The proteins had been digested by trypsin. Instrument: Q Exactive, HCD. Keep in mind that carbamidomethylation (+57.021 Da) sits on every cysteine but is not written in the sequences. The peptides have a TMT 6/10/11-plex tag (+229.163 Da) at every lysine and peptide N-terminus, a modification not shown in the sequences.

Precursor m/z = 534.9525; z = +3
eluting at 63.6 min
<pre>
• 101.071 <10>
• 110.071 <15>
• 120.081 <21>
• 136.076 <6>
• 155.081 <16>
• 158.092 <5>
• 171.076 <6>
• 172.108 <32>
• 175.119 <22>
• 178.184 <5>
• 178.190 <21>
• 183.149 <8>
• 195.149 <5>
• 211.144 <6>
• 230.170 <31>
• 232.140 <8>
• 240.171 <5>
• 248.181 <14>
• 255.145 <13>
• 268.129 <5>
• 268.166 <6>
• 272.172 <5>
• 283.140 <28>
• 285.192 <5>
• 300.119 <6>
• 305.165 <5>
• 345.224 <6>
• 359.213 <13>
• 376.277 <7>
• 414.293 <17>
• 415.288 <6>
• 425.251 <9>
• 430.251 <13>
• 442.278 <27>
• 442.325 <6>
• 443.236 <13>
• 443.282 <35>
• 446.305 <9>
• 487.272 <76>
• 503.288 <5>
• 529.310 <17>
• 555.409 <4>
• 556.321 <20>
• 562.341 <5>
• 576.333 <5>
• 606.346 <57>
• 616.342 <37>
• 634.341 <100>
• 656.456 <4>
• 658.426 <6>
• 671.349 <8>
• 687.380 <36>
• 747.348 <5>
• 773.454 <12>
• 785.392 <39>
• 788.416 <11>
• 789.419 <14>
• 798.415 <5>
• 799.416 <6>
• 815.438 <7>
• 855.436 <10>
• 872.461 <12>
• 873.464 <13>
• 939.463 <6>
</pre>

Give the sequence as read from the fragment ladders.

Precursor (3+) at m/z 534.9525: neutral mass 1601.836 Da.

The y-ion series, read from the C-terminus, with a start of 19.018 (water plus a proton):
y1 175.119: +156.101 = R
y2 232.140: +57.021 = G
y3 345.224: +113.084 = L/I
y4 442.278: +97.054 = P
y5 529.310: +87.032 = S
y6 616.342: +87.032 = S
y7 687.380: +71.038 = A
y8 815.438: +128.058 = Q
y9 872.461: +57.023 = G
From the end of the y ladder to the whole peptide (MH+): 730.38 = a gap, not read here

Stepping through the b ions from the N-terminus, beginning from a proton (1.007):
b1 359.213: +358.206 = E with the terminal +229.16
b2 430.251: +71.038 = A
b3 487.272: +57.021 = G
b4 634.341: +147.069 = F
b6 788.416: +154.075 = a mass that would fit G + P

b 634.341 plus y 872.461 differs from the neutral mass plus two protons by 97.05 = P

Answer: the peptide is EAGFPGQASSPLGR, with calculated mass 1601.836 Da. The mass differences alone cannot distinguish L from I.

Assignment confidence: 0.99
Interpreted peaks: b4+ at 634.341; b3+ at 487.272; a4+ at 606.346; y6+ at 616.342; y7+ at 687.380; cleaved tag at 230.170; int PGQ at 283.140; y4+ at 442.278; y1+ at 175.119; F immonium at 120.081; y5+ at 529.310; int PG at 155.081; b1+ at 359.213; b2+ at 430.251; y9+ isotope at 873.464; y9+ at 872.461; b6+ at 788.416; y9-NH3+ at 855.436; Q immonium at 101.071; y4-NH3+ at 425.251; y2+ at 232.140; int PL-CO at 183.149; y8+ at 815.438; y3+ at 345.224; int PL at 211.144; int PLG at 268.166; y8-NH3+ at 798.415; y1-NH3+ at 158.092